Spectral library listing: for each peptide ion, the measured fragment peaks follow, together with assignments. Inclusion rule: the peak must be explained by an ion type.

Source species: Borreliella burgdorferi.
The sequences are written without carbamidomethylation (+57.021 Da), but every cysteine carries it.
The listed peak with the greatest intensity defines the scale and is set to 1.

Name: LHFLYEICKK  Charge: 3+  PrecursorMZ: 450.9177
(102.056 0.183) (immonium E);
(110.073 0.448) (immonium H);
(120.082 0.416) (immonium F);
(129.104 0.522) (y1-H2O);
(130.088 0.058) (y1-NH3);
(133.045 0.144) (immonium C(cam));
(136.077 1.000) (immonium Y);
(147.115 0.075) (y1);
(223.157 0.147) (a2);
(233.167 0.220) (internal-FL-CO);
(251.153 0.511) (b2);
(257.144 0.110) (internal-HF-CO);
(257.200 0.056) (y2-H2O);
(261.163 0.053) (internal-FL);
(274.125 0.083) (internal-IC);
(275.211 0.166) (y2);
(285.137 0.174) (internal-HF);
(289.136 0.232) (internal-CK);
(293.116 0.066) (internal-YE);
(380.211 0.178) (b3-H2O);
(398.223 0.621) (b3);
(406.201 0.029) (internal-LYE);
(435.243 0.330) (y3);
(511.307 0.100) (b4);
(548.328 0.133) (y4);
(561.289 0.054) (internal-HFLY);
(659.364 0.053) (y5-H2O);
(677.374 0.098) (y5);
(840.439 0.099) (y6)
Confidence: confident

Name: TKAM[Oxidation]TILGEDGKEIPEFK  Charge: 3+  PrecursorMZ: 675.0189
(120.081 0.152) (immonium F);
(129.102 1.000) (y1-H2O);
(130.086 0.115) (y1-NH3);
(147.113 0.206) (y1);
(186.124 0.063) (internal-GK);
(187.144 0.273) (internal-TI-CO);
(212.139 0.067) (b2-H2O);
(215.139 0.112) (internal-TI);
(219.080 0.088) (internal-AM[Oxidation]);
(227.103 0.108) (internal-PE);
(230.150 0.157) (b2);
(294.182 0.393) (y2);
(301.187 0.062) (b3);
(320.128 0.089) (internal-AM[Oxidation]T);
(374.172 0.062) (internal-PEF);
(405.216 0.063) (y3-H2O);
(520.278 0.482) (y4);
(624.811 0.073) (y11++);
(633.362 0.121) (y5);
(681.353 0.069) (y12++);
(695.851 0.077) (b13++);
(762.404 0.145) (y6);
(815.428 0.123) (b8-NH3);
(947.519 0.083) (y8);
(1062.549 0.068) (y9);
(1248.613 0.232) (y11);
(1361.696 0.162) (y12)
Confidence: confident

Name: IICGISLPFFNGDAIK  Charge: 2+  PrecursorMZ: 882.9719
(120.081 0.052) (immonium F);
(129.102 0.069) (y1-H2O);
(133.043 0.113) (immonium C(cam));
(199.180 0.183) (a2);
(218.059 0.123) (internal-CG);
(227.176 0.103) (b2);
(245.128 0.052) (internal-PF);
(274.122 0.053) (internal-IC);
(331.144 0.306) (internal-ICG);
(331.234 0.037) (y3);
(387.207 0.066) (b3);
(416.234 0.068) (a4);
(418.176 0.054) (internal-CGIS);
(444.228 0.112) (b4);
(503.282 0.051) (y5);
(617.326 0.084) (y6);
(626.334 0.042) (b6-H2O);
(678.289 0.104) (internal-PFFNGD);
(764.396 0.088) (y7);
(911.462 0.054) (y8);
(991.491 0.078) (y9-NH3);
(1008.516 1.000) (y9);
(1121.600 0.146) (y10);
(1208.632 0.352) (y11);
(1321.720 0.045) (y12);
(1378.738 0.144) (y13);
(1538.770 0.110) (y14)
Confidence: confident